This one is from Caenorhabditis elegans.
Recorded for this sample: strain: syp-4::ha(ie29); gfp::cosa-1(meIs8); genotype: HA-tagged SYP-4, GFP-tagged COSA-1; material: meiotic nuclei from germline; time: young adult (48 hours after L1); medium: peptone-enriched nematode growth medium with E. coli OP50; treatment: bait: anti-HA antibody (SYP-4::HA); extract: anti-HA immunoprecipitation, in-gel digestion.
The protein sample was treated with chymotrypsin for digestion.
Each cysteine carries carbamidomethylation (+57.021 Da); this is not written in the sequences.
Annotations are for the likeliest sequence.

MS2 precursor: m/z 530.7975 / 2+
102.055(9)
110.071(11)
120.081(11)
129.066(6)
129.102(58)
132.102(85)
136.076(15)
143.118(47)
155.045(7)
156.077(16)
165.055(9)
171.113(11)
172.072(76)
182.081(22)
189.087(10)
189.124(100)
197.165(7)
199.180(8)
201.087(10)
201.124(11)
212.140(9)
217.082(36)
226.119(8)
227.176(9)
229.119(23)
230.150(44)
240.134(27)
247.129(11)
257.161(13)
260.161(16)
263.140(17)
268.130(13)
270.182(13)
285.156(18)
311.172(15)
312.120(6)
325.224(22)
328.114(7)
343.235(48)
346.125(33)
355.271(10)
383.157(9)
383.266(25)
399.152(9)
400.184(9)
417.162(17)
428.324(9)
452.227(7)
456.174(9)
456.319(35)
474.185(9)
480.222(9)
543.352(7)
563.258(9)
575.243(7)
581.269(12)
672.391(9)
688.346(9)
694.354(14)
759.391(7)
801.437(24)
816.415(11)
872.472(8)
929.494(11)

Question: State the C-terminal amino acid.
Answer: It is leucine or isoleucine (L/I).

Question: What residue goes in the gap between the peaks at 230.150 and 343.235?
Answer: The residue matching the gap of 113.085 is leucine or isoleucine (L/I), residue mass 113.084.

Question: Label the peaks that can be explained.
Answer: 132.10 is y1 +L; 189.12 is y2 +G; 260.16 is y3 +A; 230.15 is b2 +TK; 343.24 is b3 +I; 456.32 is b4 +I; 543.35 is b5 +S; 672.39 is b6 +E; 801.44 is b7 +E; 872.47 is b8 +A; 929.49 is b9 +G; 171.11 is y2-H2O; 212.14 is b2-H2O; 325.22 is b3-H2O; 428.32 is a4; 328.11 is int(SEE-H2O); 346.13 is int(SEE); 355.27 is int(KII); 417.16 is int(SEEA); 102.06 is immonium E

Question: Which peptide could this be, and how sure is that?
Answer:
* TKIISEEAGL [secure, 99%]